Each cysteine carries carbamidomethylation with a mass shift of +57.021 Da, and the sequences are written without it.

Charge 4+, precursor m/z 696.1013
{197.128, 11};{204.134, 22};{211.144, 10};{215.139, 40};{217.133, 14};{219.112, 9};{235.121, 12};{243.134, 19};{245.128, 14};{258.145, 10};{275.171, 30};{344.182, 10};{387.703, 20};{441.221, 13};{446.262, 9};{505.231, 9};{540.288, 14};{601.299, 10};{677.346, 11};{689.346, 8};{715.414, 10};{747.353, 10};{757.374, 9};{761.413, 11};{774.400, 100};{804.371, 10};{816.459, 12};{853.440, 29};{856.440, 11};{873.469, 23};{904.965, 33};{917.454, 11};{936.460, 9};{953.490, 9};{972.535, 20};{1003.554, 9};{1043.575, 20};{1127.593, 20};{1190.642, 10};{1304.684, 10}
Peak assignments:
| m/z | ion |
|---|---|
| 197.128 | b2-H2O |
| 215.139 | b2 |
| 217.133 | PF-CO internal |
| 219.112 | FA internal |
| 235.121 | PH internal |
| 243.134 | LE internal |
| 245.128 | PF internal |
| 344.182 | b3 |
| 387.703 | y6²⁺ |
| 441.221 | y3 |
| 540.288 | y4 |
| 601.299 | b5 |
| 677.346 | y5 |
| 757.374 | y6-NH3 |
| 774.400 | y6 |
| 856.440 | y14²⁺ |
| 873.469 | y7 |
| 904.965 | y15²⁺ |
| 953.490 | y16²⁺ |
| 972.535 | y8 |
| 1043.575 | y9 |
| 1190.642 | y10 |
| 1304.684 | y11 |
Candidate: TLEWATSSPPPFYNFAVVPHVHER 0.99
Mods: none
Elemental formula: C131H185N33O35
Calculated mass: 2780.3711 Da
Share of listed intensity explained: 66%
Backbone bonds with an ion: 15 of 23
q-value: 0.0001
Protein: Cytochrome bo(3) ubiquinol oxidase subunit 1 (cyoB, P0ABJ0)
Species: Escherichia coli
Observed mass: 2780.376 Da
Order taken from the database: T1-L2, W4-A5, T6-S8, P11-Y13, H22-R24

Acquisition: Source organism: Escherichia coli. enzyme=trypsin. MS instrument: Q Exactive | fragmentation: HCD.